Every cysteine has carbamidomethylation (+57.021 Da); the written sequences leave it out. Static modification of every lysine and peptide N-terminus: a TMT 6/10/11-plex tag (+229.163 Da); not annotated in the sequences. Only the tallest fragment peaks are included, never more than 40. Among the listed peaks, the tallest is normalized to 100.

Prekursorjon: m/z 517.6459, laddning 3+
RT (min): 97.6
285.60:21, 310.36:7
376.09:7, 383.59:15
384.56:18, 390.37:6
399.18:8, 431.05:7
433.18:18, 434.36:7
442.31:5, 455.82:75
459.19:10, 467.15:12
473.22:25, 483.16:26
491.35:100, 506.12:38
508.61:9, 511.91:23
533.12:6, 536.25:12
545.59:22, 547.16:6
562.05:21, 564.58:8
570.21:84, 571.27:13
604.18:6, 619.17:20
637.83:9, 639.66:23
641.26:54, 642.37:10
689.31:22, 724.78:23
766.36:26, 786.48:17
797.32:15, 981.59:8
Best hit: AVPVSNIAPAAVGR
Match probability: 0.90
Calculated monoisotopic mass: 1549.9143 Da | Precursor error: +1.0 ppm | Share of listed intensity explained: 54% | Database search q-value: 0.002 | Stretches of unproven order: A1-N6, A10-G13
Fragment matches:
b8++ 491.35
y6 570.21
b7++ 455.82
y7 641.26
y5 473.22
p-H2O+++ 511.91
b13++ 689.31
y6++ 285.60
b6 797.32
y6 13C 571.27
y7 13C 642.37
b8 981.59
b6++ 399.18

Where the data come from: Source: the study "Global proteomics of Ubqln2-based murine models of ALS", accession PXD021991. Species listed for the study: Homo sapiens and Mus musculus. Conditions of this sample: material: hippocampus; tmt channels: Ubqln2 knockout and wild type littermates mixed; method: TMT10-plex SPS-MS3, Orbitrap Fusion; fraction: 8. The protease used was trypsin. The technique used to fragment the peptides was CID. The fragment scans are low resolution (about ±0.5 m/z).